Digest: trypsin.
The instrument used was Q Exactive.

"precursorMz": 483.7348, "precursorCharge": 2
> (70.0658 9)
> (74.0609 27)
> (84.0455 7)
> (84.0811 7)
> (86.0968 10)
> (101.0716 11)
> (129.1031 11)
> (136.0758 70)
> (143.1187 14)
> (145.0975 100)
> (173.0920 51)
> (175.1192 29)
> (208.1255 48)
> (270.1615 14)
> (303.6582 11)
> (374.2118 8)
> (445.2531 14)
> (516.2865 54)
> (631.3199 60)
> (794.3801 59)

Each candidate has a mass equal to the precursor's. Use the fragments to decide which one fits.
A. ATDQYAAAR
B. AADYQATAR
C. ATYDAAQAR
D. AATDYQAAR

Option: C; peptide: ATYDAAQAR. Matches among the b and y ions: 3 for A, 1 for B, 7 for C and 2 for D.

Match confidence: confident
Ion assignments: 175.1192: y1 +R | 374.2118: y3 +QA | 445.2531: y4 +A | 516.2865: y5 +A | 631.3199: y6 +D | 794.3801: y7 +Y | 173.0920: b2 +AT | 145.0975: a2 | 74.0609: imm(T) | 84.0455: imm(Q-NH3) | 101.0716: imm(Q) | 136.0758: imm(Y)